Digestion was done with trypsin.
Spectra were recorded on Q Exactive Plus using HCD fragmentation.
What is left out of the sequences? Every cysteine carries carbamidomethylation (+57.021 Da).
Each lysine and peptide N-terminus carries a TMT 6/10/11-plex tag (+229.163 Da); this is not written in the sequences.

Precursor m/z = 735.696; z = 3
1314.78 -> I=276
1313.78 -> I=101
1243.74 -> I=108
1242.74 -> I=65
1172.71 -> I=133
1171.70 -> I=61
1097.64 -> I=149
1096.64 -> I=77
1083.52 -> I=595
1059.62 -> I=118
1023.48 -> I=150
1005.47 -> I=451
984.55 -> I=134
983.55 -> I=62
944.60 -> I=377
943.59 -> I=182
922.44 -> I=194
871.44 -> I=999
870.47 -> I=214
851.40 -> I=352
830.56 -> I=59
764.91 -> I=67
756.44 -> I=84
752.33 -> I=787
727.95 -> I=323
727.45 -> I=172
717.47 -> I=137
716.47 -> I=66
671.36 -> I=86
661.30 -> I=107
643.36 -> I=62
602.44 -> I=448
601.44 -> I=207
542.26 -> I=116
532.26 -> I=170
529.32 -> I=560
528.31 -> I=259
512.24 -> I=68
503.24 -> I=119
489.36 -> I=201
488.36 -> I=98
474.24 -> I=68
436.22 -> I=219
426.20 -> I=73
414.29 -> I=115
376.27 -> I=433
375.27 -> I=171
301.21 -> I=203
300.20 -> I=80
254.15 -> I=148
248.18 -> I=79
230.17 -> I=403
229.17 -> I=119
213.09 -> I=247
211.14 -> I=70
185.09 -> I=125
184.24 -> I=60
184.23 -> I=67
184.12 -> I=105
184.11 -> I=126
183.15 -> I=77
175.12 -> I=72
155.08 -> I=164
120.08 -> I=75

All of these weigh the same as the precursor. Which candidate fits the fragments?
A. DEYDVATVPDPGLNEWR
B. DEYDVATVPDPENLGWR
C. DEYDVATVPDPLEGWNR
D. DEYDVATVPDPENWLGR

DEYDVATVPDPLEGWNR, candidate C. b and y ions matched to peaks: 10 for A, 10 for B, 12 for C and 10 for D.

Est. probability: 99%
Ions assigned: y1 at 175.12; y4 at 532.26; y5 at 661.30; y7 at 871.44; y7^2 at 436.22; y9 at 1083.52; y9^2 at 542.26; b2 at 474.24; b4 at 752.33; b5 at 851.40; b6 at 922.44; b7 at 1023.48; b7-H2O at 1005.47; cleaved tag at 230.17